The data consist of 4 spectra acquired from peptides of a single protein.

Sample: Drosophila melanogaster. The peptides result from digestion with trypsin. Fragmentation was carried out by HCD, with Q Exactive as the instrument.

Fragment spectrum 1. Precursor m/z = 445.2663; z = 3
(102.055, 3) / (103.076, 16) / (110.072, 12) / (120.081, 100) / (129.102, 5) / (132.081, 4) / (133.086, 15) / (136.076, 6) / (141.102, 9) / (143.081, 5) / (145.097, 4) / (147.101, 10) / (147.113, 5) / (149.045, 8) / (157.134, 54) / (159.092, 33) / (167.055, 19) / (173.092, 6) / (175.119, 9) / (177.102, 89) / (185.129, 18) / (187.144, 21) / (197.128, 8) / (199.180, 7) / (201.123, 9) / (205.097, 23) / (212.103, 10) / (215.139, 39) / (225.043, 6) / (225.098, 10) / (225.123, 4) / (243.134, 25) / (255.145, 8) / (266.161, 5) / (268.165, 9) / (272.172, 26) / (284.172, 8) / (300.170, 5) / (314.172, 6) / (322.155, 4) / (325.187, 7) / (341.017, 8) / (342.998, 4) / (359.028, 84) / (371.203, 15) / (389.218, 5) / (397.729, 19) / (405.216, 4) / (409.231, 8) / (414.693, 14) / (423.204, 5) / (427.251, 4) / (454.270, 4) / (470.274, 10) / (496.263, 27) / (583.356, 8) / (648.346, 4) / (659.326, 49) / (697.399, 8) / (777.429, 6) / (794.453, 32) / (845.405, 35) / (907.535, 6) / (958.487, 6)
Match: ALEILPNLVSHK - firm
Interpreted peaks: 147.113 is y1, 284.172 is y2, 371.203 is y3, 470.274 is y4, 583.356 is y5, 697.399 is y6, 794.453 is y7, 397.729 is y7²⁺, 907.535 is y8, 454.270 is y8²⁺, 185.129 is b2, 314.172 is b3, 427.251 is b4, 129.102 is y1-H2O, 266.161 is y2-H2O, 177.102 is y3-H2O²⁺, 777.429 is y7-NH3, 389.218 is y7-NH3²⁺, 157.134 is a2, 325.187 is internal LPN, 648.346 is internal PNLVSH, 102.055 is immonium E, 110.072 is immonium H

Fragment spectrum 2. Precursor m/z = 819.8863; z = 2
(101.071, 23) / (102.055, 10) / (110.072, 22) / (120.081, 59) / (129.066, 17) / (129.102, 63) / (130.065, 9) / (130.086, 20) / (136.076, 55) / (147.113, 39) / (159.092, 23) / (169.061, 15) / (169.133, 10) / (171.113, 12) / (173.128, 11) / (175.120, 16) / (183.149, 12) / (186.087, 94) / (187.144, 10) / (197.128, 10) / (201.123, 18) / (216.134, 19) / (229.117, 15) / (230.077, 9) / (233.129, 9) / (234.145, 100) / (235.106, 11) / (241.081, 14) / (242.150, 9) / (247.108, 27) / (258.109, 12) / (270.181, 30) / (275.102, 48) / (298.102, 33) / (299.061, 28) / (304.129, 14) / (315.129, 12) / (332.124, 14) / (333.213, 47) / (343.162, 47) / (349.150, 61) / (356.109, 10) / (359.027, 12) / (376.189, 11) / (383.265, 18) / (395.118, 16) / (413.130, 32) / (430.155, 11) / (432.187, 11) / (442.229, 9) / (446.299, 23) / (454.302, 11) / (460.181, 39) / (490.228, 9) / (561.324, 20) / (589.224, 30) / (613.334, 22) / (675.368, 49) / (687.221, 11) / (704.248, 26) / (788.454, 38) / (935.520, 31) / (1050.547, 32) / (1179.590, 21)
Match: (-17.03)-QYGQEDFLNDLVSK - firm
Interpreted peaks: 147.113 is y1, 234.145 is y2, 333.213 is y3, 446.299 is y4, 561.324 is y5, 675.368 is y6, 788.454 is y7, 935.520 is y8, 1050.547 is y9, 1179.590 is y10, 275.102 is b2, 332.124 is b3, 460.181 is b4, 589.224 is b5, 704.248 is b6, 129.102 is y1-H2O, 130.086 is y1-NH3, 216.134 is y2-H2O, 687.221 is b6-NH3, 247.108 is a2, 304.129 is a3, 432.187 is a4, 186.087 is internal GQ, 201.123 is internal DL-CO, 229.117 is internal DL, 230.077 is internal ND, 258.109 is internal QE, 315.129 is internal GQE, 343.162 is internal LND, 349.150 is internal YGQ, 376.189 is internal DFL, 430.155 is internal GQED, 442.229 is internal NDLV, 490.228 is internal DFLN, 101.071 is immonium Q, 102.055 is immonium E, 120.081 is immonium F, 136.076 is immonium Y

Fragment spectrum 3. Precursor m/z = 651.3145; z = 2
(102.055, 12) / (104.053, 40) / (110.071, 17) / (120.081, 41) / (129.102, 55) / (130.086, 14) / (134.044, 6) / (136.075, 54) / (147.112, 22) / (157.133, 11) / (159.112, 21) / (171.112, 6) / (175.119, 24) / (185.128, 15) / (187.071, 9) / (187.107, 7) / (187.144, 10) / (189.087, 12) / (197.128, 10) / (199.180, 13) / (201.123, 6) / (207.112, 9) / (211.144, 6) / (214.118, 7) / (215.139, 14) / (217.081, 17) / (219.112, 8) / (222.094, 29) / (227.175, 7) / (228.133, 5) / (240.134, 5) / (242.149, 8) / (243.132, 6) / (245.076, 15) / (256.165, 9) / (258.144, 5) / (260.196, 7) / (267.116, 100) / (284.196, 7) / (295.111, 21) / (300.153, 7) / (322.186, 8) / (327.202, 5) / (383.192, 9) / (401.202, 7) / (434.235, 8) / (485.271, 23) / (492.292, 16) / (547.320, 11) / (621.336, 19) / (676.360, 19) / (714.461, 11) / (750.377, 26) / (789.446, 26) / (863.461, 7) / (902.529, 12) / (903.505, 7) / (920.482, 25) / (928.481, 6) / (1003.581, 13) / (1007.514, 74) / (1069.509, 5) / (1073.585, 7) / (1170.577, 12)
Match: MYSGLEEAVFR - firm
Interpreted peaks: 175.119 is y1, 322.186 is y2, 492.292 is y4, 621.336 is y5, 750.377 is y6, 863.461 is y7, 920.482 is y8, 1007.514 is y9, 1170.577 is y10, 295.111 is b2, 267.116 is a2, 171.112 is internal GL, 215.139 is internal LE-CO, 240.134 is internal SGL-H2O, 243.132 is internal LE, 258.144 is internal SGL, 300.153 is internal GLE, 102.055 is immonium E, 104.053 is immonium M, 120.081 is immonium F, 136.075 is immonium Y

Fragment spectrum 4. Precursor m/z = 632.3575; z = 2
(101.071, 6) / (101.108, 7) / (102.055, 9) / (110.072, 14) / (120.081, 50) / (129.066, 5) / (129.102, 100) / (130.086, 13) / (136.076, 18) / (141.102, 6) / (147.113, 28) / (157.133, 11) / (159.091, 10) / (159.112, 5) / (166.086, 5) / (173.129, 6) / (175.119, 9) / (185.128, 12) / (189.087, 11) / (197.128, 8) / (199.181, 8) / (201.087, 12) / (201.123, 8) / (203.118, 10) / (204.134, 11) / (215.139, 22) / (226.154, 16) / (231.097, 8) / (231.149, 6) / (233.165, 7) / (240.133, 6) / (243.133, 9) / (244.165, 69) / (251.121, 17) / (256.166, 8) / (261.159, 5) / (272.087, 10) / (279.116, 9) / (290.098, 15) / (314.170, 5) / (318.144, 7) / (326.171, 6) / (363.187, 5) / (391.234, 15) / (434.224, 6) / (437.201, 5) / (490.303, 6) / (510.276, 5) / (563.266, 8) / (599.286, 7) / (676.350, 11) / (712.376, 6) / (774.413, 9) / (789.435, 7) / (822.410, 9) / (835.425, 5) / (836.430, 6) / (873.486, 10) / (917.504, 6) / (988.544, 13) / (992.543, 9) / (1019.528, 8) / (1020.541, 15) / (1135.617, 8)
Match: KFANALEVFPK - firm
Interpreted peaks: 147.113 is y1, 244.165 is y2, 391.234 is y3, 490.303 is y4, 917.504 is y8, 988.544 is y9, 1135.617 is y10, 774.413 is b7, 873.486 is b8, 1020.541 is b9, 129.102 is y1-H2O, 130.086 is y1-NH3, 226.154 is y2-H2O, 101.108 is a1, 314.170 is internal ALE, 102.055 is immonium E, 120.081 is immonium F

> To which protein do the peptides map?
T-complex protein 1 subunit theta (CCT8, Q7K3J0).

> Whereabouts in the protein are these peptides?
MYSGLEEAVFR (21-31), ALEILPNLVSHK (139-150), QYGQEDFLNDLVSK (172-185), KFANALEVFPK (440-450).

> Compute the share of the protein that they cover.
Sequence coverage: 48/546 residues, 9%.